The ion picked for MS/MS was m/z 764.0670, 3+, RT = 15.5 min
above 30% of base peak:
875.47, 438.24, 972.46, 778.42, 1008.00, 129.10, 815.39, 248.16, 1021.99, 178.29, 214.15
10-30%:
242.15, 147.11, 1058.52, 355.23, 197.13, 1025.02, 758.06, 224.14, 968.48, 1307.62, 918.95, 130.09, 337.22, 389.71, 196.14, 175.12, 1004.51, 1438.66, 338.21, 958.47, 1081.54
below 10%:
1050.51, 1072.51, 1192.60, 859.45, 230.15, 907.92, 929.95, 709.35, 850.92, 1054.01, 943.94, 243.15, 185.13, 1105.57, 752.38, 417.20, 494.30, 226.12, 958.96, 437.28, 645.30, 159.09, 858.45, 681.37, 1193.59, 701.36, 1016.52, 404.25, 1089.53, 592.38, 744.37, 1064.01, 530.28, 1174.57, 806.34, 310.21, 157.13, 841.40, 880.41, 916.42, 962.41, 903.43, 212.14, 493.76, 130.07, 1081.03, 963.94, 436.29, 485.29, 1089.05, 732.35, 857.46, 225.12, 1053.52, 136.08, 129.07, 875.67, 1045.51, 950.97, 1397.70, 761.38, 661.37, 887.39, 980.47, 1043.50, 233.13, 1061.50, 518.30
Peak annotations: 136.08 (Y immonium) | 175.12 (y1) | 214.15 (a2) | 224.14 (b2-H2O) | 225.12 (b2-NH3) | 242.15 (b2) | 243.15 (internal NK) | 337.22 (b3-H2O) | 338.21 (b3-NH3) | 355.23 (b3) | 389.71 (y6++) | 436.29 (b4-H2O) | 437.28 (b4-NH3) | 438.24 (y7++) | 493.76 (y8-H2O++) | 494.30 (b5-NH3) | 518.30 (y4) | 592.38 (b6-H2O) | 645.30 (y11-H2O++) | 681.37 (y5) | 701.36 (internal PPYSQK) | 758.06 (precursor-H2O+++) | 761.38 (y6-NH3) | 778.42 (y6) | 857.46 (y7-H2O) | 858.45 (y7-NH3) | 875.47 (y7) | 918.95 (y16++) | 968.48 (y17++) | 1004.51 (y8) | 1016.52 (y18-NH3++) | 1025.02 (y18++) | 1105.57 (y9) | 1174.57 (y10-H2O) | 1192.60 (y10) | 1307.62 (y11) | 1397.70 (b13-H2O) | 1438.66 (y12)
Top hit: QLIVGVNKMDSTEPPYSQKR
Confidence: very strong
Mods: none
Molecular formula: C99H164N28O32S
Calculated mass: 2289.1787 Da
Matched intensity: 47%
Bond coverage: 13 of 19
Source protein: Elongation factor 1-alpha 1 (Eef1a1, P10126)
Position in protein: 147-166

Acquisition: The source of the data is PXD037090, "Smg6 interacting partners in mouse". The sample derives from Mus musculus. The sample: material: chromatoid body from testis; genotype: control (Smg6 floxed, Ngn3-Cre negative); extract: DDX4 immunoprecipitation (chromatoid body isolation). Peptides were generated by digestion with trypsin. Instrument = LTQ Orbitrap Elite; fragmentation = HCD.